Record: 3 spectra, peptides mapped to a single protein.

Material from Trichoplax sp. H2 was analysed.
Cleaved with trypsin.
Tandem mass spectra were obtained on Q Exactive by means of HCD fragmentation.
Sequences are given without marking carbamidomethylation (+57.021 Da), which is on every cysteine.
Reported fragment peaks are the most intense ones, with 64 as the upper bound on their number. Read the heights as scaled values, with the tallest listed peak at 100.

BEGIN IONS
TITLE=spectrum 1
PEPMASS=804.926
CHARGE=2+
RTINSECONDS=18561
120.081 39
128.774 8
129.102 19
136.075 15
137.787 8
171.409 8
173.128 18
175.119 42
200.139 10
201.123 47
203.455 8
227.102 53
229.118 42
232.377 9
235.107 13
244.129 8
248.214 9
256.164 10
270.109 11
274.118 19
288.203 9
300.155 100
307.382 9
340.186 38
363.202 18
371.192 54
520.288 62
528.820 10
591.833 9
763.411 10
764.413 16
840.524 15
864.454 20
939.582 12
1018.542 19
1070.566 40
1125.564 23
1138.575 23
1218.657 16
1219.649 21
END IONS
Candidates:
1. DLAAINFTGSVPTFR (confidence 0.99)
Assignments:
  120.08 imm(F)
  175.12 y1
  201.12 a2
  229.12 b2
  244.13 int(GSV)
  256.16 int(LAA)
  300.16 b3
  371.19 b4
  520.29 y4
  763.41 y7
  864.45 y8
  1125.56 y10

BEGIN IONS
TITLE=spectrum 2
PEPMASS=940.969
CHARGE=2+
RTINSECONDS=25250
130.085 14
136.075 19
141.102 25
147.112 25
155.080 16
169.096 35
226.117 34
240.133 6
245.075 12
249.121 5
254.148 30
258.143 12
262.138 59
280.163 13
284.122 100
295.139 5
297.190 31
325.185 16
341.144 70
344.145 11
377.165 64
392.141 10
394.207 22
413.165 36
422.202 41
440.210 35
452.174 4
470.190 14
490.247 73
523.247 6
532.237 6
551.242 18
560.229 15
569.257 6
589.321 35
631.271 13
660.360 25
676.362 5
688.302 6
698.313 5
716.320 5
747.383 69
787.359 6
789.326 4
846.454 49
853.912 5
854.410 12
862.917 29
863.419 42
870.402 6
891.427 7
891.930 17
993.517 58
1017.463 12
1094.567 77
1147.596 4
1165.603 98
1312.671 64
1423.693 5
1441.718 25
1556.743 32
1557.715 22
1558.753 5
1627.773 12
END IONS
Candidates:
1. VGPADEFATFVSAVIDDK (confidence 0.99)
Assignments:
  130.09 y1-NH3
  141.10 int(PA-CO)
  147.11 y1
  155.08 int(GP)
  169.10 int(PA)
  226.12 int(GPA)
  240.13 int(VSA-H2O)
  245.08 int(DE)
  249.12 int(TF)
  254.15 b3
  258.14 int(VSA)
  262.14 y2
  284.12 int(PAD)
  297.19 a4
  325.19 b4
  341.14 int(GPAD)
  344.15 int(IDD)
  377.17 y3
  392.14 int(DEF)
  413.17 int(PADE)
  422.20 b5-H2O
  440.21 b5
  490.25 y4
  551.24 b6-H2O
  560.23 int(PADEF)
  569.26 b6
  589.32 y5
  631.27 int(PADEFA)
  698.31 b7-H2O
  716.32 b7
  747.38 y7
  787.36 b8
  846.45 y8
  853.91 y16-H2O^2+
  854.41 y16-NH3^2+
  862.92 y16^2+
  863.42 y16^2+ isotope
  870.40 b9-H2O
  891.43 y17^2+
  993.52 y9
  1017.46 b10-H2O
  1094.57 y10
  1147.60 y11-H2O
  1165.60 y11
  1312.67 y12
  1423.69 y13-H2O
  1441.72 y13
  1556.74 y14
  1627.77 y15

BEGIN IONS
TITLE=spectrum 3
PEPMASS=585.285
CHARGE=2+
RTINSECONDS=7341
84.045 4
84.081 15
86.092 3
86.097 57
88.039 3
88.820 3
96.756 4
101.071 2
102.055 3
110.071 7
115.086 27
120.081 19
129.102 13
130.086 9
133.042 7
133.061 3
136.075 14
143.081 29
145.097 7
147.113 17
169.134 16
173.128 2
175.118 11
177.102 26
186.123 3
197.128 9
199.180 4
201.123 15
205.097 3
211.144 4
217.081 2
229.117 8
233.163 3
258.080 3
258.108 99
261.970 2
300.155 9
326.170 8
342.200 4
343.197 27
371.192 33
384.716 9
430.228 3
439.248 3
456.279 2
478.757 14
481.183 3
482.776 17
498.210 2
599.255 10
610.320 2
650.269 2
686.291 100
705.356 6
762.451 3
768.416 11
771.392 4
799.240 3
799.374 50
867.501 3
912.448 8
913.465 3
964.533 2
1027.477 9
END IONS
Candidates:
1. AADLISTCYR (confidence 0.99)
Assignments:
  86.10 imm(L/I)
  88.04 imm(D)
  115.09 a2
  133.04 imm(C(cam))
  136.08 imm(Y)
  143.08 b2
  173.13 int(IS-CO)
  175.12 y1
  201.12 int(IS)
  229.12 int(DL)
  258.11 b3
  300.16 int(ADL)
  342.20 int(DLI)
  343.20 a4
  371.19 b4
  481.18 y3-NH3
  498.21 y3
  599.26 y4
  686.29 y5
  799.37 y6
  1027.48 y8

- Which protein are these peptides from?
  Multifunctional fusion protein (TRIADDRAFT_26837, B3S075, Trichoplax adhaerens).

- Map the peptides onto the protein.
  AADLISTCYR (101-110), DLAAINFTGSVPTFR (250-264), VGPADEFATFVSAVIDDK (349-366).

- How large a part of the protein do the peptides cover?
  8%, that is 43 of 535 residues.